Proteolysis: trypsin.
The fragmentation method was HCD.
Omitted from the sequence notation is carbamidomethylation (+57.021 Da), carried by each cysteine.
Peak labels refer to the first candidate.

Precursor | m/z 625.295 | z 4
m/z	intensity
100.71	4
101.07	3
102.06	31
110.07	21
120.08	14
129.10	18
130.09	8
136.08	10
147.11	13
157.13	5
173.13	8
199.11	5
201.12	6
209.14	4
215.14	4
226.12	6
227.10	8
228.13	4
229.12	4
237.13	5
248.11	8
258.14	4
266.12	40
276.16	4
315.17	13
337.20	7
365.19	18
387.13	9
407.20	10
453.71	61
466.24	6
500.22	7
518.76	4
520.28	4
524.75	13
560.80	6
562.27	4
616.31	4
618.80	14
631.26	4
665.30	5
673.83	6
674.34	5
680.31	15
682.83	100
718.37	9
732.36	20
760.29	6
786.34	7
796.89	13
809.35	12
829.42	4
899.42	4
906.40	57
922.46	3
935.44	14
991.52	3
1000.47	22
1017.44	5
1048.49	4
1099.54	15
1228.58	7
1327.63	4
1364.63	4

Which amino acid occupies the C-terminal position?
K, that is, lysine.

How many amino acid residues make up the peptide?
Its length is 22 residues.

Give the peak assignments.
147.11	y1 +K
276.16	y2 +E
407.20	y3 +M
520.28	y4 +I
680.31	y5 +C
809.35	y6 +E
906.40	y7 +P
453.71	y7²⁺
266.12	b3 +GAH
365.19	b4 +V
466.24	b5 +T
560.80	b11²⁺
682.83	b13²⁺ +ED
732.36	b14²⁺ +V
796.89	b15²⁺ +E
129.10	y1-H2O
130.09	y1-NH3
258.14	y2-H2O
1017.44	y8-H2O
248.11	b3-H2O
616.31	b12-H2O²⁺
673.83	b13-H2O²⁺
101.07	a2
337.20	a4
173.13	internal VT-CO
199.11	internal EP-CO
201.12	internal VT
209.14	internal HV-CO
215.14	internal TI
227.10	internal EP
228.13	internal IN
229.12	internal VE
237.13	internal HV
387.13	internal PEC
500.22	internal PECI
631.26	internal PECIM
760.29	internal PECIME
102.06	immonium E
110.07	immonium H

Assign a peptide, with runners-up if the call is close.
1. GAHVTINARAEEDVEPECIMEK, probability 0.99

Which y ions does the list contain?
y1, y2, y3, y4, y5, y6 and y7.

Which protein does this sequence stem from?
Drebrin-like protein (DBNL, Q9UJU6), residues 110 to 131.

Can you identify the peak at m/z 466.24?
Peak at m/z 466.24, assigned b5: the first 5 residues (GAHVT), charge 1+.

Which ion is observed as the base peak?
The peak at m/z 682.83 belongs to b13²⁺, i.e. the first 13 residues (GAHVTINARAEED), charge 2+.